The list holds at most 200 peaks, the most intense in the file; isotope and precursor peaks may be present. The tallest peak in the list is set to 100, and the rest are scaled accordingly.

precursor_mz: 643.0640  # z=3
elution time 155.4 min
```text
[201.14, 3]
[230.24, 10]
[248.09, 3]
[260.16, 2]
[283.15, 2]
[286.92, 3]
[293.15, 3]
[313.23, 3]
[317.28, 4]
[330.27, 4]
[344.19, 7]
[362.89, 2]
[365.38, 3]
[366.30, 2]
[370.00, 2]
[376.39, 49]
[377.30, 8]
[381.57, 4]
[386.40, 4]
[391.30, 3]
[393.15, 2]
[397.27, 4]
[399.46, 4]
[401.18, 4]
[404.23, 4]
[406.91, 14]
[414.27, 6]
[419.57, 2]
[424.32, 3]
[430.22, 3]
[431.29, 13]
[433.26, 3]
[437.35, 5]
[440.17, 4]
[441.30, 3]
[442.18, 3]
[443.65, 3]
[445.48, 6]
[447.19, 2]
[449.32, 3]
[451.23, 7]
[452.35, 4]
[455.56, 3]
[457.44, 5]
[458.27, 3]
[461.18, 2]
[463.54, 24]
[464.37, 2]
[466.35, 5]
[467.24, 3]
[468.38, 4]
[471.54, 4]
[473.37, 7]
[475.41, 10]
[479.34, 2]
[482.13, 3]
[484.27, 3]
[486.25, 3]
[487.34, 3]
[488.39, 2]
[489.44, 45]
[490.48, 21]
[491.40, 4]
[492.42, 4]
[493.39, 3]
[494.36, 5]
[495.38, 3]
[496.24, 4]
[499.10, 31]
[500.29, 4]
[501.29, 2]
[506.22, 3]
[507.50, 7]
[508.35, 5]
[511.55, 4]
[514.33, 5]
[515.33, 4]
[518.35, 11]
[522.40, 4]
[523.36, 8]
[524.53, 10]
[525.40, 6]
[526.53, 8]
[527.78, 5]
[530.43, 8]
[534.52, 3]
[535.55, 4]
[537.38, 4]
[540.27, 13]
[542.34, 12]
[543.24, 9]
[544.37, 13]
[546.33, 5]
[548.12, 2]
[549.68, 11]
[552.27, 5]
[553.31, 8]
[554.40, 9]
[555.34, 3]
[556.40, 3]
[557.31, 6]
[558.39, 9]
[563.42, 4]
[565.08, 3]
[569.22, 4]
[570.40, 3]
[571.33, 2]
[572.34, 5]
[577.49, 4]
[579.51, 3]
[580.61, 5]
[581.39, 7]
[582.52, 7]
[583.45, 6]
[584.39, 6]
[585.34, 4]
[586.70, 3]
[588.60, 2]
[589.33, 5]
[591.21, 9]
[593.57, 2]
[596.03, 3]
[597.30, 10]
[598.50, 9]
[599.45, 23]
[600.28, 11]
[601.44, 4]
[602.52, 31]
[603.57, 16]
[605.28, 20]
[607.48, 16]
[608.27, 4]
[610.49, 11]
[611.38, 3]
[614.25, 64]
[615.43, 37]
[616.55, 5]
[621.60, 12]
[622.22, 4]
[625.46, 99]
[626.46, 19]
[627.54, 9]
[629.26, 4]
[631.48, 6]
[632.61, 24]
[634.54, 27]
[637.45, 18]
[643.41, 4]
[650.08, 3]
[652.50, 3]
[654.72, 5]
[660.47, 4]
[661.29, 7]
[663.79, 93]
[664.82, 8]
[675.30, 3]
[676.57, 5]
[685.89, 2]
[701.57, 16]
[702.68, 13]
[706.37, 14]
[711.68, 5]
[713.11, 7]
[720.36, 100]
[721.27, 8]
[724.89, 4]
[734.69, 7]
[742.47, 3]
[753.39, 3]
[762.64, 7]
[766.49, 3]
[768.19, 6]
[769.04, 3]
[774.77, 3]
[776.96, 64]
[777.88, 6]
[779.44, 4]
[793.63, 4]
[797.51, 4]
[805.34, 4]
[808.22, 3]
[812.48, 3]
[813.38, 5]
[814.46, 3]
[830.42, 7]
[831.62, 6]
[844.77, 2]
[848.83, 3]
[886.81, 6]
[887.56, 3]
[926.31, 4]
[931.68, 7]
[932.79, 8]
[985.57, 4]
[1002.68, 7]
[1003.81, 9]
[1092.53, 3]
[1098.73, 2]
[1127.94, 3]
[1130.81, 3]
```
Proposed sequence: [+229.1629]-LFGQHLATEVILK[+229.1629]
Reliability: near certain, 99%
Not ruled out: none
Molecular formula: C85[13C]8H153N19[15N]2O22
Theoretical neutral mass: 1926.1708 Da
Precursor error: -0.3 ppm
Cleavages seen: 7 of 12
Organism: Mus musculus
Order not shown by the fragments: L1-H5, T8-E9
Marked peaks:
376.39  y1
377.30  y1 isotope
406.91  b5^2
463.54  b6^2
489.44  y2
499.10  b7^2
549.68  b8^2 or y8-H2O^2
558.39  y8^2
602.52  y3
603.57  y3 isotope
614.25  b9^2
637.45  precursor-H2O^3
663.79  b10^2
701.57  y4
720.36  b11^2
812.48  b5
931.68  y6
1002.68  y7

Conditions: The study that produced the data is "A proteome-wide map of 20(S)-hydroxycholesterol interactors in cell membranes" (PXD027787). The material is from Mus musculus. Conditions of this sample: strain: NIH3T3; material: cell lysate; extract: biotinylated 20(S)-hydroxycholesterol probe pulldown; method: TMT10plex labelling, real-time search. The peptides come from proteins digested with trypsin. Fragmentation by CID. Fragments were measured at unit resolution, so match them within 0.5 m/z.